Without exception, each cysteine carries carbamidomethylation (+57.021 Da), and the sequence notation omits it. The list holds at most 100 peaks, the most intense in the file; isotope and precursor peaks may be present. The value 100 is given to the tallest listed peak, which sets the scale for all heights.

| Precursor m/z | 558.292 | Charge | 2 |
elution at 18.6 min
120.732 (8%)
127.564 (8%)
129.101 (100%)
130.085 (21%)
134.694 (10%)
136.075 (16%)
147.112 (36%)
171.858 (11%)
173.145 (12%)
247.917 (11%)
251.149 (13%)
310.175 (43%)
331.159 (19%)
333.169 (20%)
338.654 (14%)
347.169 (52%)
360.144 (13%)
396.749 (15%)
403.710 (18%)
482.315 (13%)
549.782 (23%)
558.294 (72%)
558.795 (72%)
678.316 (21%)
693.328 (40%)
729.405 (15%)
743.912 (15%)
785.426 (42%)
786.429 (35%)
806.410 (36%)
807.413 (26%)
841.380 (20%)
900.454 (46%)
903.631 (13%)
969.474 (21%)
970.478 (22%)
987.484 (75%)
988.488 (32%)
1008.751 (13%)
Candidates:
1. KSDGPAHLYK: 0.99
Mods: none
Calculated mass: 1114.5771 Da
Share of listed intensity explained: 80%
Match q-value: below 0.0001
From protein: PfkB domain protein (Fjoh_0669, A5FM62)
Location: 247-256
Taxon: Flavobacterium johnsoniae
Precursor neutral mass: 1114.569 Da
Order not fixed by the main ion series: G4-H7
Explained peaks: 129.101: y1-H2O | 130.085: y1-NH3 | 136.075: imm. Y | 147.112: y1 | 251.149: HL internal | 310.175: y2 | 331.159: b3 | 338.654: b7-NH3²⁺ | 347.169: b7²⁺ | 403.710: b8²⁺ | 549.782: p-NH3²⁺ | 558.294: p²⁺ | 558.795: p²⁺ iso1 | 693.328: b7 | 785.426: y7 | 786.429: y7 iso1 | 806.410: b8 | 807.413: b8 iso1 | 900.454: y8 | 969.474: b9 | 970.478: b9 iso1 | 987.484: y9 | 988.488: y9 iso1

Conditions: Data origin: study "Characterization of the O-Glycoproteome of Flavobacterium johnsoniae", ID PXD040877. The origin of the sample is Flavobacterium johnsoniae UW101. Conditions of this sample: strain: UW101; material: soluble fraction; extract: SDS-PAGE gel bands, trypsin digest. Enzyme: trypsin. Instrument for these spectra: Orbitrap Fusion Lumos.